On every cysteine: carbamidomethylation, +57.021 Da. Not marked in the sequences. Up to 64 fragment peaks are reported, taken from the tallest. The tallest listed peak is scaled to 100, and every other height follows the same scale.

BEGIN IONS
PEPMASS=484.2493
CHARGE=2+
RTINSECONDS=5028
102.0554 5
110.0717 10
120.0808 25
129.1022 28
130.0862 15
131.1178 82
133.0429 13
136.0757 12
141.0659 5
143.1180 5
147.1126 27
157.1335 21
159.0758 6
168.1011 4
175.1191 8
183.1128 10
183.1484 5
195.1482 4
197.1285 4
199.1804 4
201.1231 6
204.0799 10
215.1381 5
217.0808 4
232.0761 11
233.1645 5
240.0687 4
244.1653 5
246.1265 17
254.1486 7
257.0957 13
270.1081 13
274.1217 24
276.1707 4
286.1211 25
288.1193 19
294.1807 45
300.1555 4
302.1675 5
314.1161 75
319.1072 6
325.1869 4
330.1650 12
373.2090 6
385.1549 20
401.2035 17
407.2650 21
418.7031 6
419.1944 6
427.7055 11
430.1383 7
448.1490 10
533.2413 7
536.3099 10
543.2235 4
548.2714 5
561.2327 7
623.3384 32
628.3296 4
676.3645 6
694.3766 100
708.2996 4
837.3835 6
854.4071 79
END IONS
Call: LCASELFK
ID confidence: very strong, 99%
Modified residues: only the fixed ones; Theoretical neutral mass: 966.4845 Da; Share of listed intensity explained: 62%; Bond coverage: 7 of 7; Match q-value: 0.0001; From protein: Unconventional myosin-Ia (Myo1a, O88329)
Peak labels: 694.3766 y(6), 854.4071 y(7), 294.1807 y(2), 623.3384 y(5), 129.1022 y(1)-H2O, 147.1126 y(1), 120.0808 immonium F, 274.1217 b(2), 407.2650 y(3), 288.1193 internal ASE, 246.1265 a(2), 401.2035 internal ASEL, 130.0862 y(1)-NH3, 133.0429 immonium C(cam), 270.1081 internal ASE-H2O, 330.1650 internal SEL, 427.7055 y(7)^2, 232.0761 internal CA, 448.1490 internal CASE, 536.3099 y(4), 204.0799 internal CA-CO, 561.2327 b(5), 533.2413 a(5), 419.1944 y(7)-NH3^2, 676.3645 y(6)-H2O, 837.3835 y(7)-NH3, 418.7031 y(7)-H2O^2, 159.0758 internal AS, 319.1072 internal CAS, 102.0554 immonium E, 141.0659 internal AS-H2O, 543.2235 b(5)-H2O, 276.1707 y(2)-H2O, 217.0808 internal SE

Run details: The sample derives from Mus musculus. Experimental condition: genotype: wild type; material: intestine; extract: integral membrane fraction (carbonate-extracted); time: adult. The sample was digested using trypsin.